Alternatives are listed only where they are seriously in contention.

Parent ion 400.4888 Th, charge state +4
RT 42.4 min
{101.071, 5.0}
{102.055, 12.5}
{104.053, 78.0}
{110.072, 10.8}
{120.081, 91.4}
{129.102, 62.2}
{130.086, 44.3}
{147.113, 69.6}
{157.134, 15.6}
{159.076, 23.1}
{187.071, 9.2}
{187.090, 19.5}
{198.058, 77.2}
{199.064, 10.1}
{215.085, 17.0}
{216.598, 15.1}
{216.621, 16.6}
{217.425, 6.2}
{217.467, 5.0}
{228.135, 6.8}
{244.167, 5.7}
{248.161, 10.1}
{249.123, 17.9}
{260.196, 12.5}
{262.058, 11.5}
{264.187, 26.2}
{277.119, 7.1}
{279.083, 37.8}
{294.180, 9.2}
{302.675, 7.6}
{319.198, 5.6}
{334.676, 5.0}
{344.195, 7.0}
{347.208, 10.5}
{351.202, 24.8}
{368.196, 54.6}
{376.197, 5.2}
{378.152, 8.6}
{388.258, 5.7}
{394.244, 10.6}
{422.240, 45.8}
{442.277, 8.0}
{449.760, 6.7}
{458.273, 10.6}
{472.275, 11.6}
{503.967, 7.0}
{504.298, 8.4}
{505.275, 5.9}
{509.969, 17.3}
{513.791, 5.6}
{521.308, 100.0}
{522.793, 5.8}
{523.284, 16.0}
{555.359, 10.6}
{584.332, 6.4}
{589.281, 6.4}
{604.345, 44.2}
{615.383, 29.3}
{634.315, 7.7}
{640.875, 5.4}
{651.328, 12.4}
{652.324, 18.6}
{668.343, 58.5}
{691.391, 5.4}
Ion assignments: 147.113: y1+ | 248.161: y2+ | 319.198: y3+ | 394.244: y7++ | 458.273: y8++ | 522.793: y9++ | 472.275: y12+++ | 509.969: y13+++ | 442.277: b4+ | 555.359: b5+ | 347.208: b9+++ | 584.332: b10++ | 640.875: b11++ | 129.102: y1-H2O+ | 130.086: y1-NH3+ | 449.760: y8-NH3++ | 513.791: y9-H2O++ | 157.134: a2+ | 101.071: immonium Q | 102.055: immonium E
Candidates, best first:
- ALRTLEQARQLATK | 99%
Modifications: none
Theoretical neutral mass: 1597.9264 Da
Precursor error: -0.2 ppm
Explained intensity: 25%
Bond coverage: 11 of 13
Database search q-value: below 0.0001
From protein: Microtubule-actin cross-linking factor 1, isoforms 6/7 (Macf1, Q69ZZ9)
Neutral mass: 1597.926 Da
Order not fixed by the main ion series: R3-T4, A8-R9
Further peaks fit a co-eluting peptide: MM(ox)VAGFK, charge 2, m/z 400.20; its peaks: 279.083: b2+ | 294.180: y2+ | 351.202: y3+ | 378.152: b3+ | 422.240: y4+ | 521.308: y5+ | 668.343: y6+

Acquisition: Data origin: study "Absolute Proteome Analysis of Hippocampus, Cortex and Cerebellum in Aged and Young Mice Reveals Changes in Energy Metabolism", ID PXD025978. The sample under study is from Mus musculus. The sample: strain: C57BL/10J; extract: SDS lysate, MED FASP LysC and trypsin digest. The proteins underwent trypsin digestion. Spectra were recorded on Q Exactive HF using HCD fragmentation.